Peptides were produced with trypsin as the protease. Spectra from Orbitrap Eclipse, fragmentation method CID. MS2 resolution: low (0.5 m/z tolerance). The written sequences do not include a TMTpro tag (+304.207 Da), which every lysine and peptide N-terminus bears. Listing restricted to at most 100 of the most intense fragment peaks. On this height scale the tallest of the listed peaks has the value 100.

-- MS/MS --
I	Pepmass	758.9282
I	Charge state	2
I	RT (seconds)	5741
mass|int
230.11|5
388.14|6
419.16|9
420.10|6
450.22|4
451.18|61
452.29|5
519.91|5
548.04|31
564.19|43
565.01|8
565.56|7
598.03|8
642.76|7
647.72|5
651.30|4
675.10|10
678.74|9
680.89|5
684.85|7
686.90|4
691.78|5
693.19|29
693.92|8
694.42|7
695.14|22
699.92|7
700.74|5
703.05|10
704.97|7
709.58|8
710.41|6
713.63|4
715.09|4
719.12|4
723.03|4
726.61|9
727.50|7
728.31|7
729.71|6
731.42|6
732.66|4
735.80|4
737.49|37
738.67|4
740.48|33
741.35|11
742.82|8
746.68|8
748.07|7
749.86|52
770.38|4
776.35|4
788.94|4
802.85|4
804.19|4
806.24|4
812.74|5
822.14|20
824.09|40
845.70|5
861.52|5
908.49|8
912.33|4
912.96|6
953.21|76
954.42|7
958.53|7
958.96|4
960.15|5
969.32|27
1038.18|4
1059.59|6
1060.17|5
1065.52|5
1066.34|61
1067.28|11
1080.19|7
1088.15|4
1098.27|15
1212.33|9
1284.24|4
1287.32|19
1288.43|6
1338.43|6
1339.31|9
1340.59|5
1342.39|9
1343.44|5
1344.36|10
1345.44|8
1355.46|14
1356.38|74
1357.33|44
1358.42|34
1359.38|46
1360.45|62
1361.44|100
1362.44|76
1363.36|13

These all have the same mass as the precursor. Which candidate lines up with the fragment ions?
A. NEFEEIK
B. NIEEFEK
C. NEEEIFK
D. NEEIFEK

A.

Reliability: high, 99%
Fragment assignments:
451.18: y1
564.19: y2
693.19: y3
822.14: y4
969.32: y5
1098.27: y6
419.16: b1
548.04: b2
695.14: b3
824.09: b4
953.21: b5
1066.34: b6
804.19: y4-H2O
806.24: b4-H2O
749.86: precursor-H2O++
452.29: y1 M+1
565.01: y2 M+1
1067.28: b6 M+1